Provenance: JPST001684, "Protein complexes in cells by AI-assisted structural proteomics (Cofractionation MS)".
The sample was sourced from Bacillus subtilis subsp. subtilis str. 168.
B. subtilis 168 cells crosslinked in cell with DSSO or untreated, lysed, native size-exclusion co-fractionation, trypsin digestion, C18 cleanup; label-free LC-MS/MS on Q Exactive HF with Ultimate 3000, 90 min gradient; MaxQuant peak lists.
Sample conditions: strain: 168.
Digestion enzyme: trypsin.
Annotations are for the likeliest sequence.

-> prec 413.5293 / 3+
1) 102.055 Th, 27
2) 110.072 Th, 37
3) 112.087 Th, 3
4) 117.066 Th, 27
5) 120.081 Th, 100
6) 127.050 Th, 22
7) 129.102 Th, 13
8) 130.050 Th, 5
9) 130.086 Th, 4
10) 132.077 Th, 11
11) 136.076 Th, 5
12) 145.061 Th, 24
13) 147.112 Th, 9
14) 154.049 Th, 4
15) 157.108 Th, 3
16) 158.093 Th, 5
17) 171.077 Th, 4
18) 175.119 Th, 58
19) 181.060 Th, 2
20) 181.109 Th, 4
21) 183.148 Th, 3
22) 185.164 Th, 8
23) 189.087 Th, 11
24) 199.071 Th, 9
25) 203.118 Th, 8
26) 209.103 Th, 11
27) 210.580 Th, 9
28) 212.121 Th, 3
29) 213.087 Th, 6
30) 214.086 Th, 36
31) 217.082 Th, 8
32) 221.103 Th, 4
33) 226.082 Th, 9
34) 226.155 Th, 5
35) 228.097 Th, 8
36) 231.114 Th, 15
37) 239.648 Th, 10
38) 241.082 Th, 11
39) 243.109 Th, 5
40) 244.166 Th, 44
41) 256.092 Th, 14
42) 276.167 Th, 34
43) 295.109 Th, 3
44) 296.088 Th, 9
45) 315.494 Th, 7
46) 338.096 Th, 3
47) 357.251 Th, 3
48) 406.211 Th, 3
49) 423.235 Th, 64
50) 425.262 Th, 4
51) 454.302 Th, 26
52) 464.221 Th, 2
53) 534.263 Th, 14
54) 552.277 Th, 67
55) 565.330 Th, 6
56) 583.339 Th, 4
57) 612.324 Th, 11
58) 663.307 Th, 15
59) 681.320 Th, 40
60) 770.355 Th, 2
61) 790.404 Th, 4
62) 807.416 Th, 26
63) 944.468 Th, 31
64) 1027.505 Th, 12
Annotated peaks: imm E = 102.055, imm H = 110.072, imm R-NH3 = 112.087, imm F = 120.081, y1-H2O = 157.108, y1-NH3 = 158.093, y1 = 175.119, b2-CH4SO = 231.114, y3^2 = 239.648, b2 = 295.109, y7^3 = 315.494, y7-NH3^2 = 464.221, y6 = 807.416, y7 = 944.468, y8-CH4SO = 1027.505
ID: FM(ox)HAEEFRR (0.95)
Modified residues: oxidation on M2
Molecular formula: C54H79N17O15S
Matched intensity: 34%
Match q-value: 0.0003
From protein: UDP-N-acetylglucosamine 1-carboxyvinyltransferase 1 (murAA, P70965)
Position in protein: 333-341
Protein's organism: Bacillus subtilis